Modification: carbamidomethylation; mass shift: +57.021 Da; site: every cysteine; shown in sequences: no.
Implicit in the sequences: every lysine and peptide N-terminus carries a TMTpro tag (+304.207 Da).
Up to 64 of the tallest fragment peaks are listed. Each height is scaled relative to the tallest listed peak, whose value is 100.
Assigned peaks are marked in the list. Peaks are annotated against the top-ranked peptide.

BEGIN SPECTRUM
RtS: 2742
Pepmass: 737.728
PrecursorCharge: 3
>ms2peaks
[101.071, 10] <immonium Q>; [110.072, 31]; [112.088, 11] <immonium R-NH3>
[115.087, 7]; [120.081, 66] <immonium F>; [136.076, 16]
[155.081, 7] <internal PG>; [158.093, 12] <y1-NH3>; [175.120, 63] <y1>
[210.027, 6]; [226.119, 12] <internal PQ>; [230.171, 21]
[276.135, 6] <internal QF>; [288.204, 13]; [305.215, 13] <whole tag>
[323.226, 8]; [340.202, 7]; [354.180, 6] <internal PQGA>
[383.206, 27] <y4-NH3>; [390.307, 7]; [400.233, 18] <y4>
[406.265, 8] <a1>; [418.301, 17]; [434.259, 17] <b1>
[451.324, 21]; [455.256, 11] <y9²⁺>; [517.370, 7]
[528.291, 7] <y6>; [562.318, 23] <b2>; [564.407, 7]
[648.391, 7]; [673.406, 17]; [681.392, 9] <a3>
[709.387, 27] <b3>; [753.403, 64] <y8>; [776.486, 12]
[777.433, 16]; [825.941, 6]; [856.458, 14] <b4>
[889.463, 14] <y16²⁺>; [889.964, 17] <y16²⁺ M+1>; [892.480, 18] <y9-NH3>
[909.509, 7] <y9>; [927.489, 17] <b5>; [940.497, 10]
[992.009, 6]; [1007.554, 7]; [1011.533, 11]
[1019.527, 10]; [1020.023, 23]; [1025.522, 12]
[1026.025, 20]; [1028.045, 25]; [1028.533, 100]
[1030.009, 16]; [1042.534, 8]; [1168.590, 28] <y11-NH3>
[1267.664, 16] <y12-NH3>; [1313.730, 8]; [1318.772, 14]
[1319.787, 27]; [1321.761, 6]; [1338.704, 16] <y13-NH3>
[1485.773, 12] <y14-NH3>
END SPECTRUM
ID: EQFFAVFERPQGAPGAR
Confidence: very strong
Modified residues: only the fixed ones
Cleavages seen: 10 of 16
Source protein: Plexin-D1 (Plxnd1, Q3UH93)
Location: 368-384
Precursor neutral mass: 2210.162 Da

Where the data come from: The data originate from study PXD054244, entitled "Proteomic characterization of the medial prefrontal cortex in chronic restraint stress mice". The biological source of the sample is Mus musculus. Sample conditions: material: medial prefrontal cortex. Digested with trypsin. The data come from Orbitrap Fusion Lumos.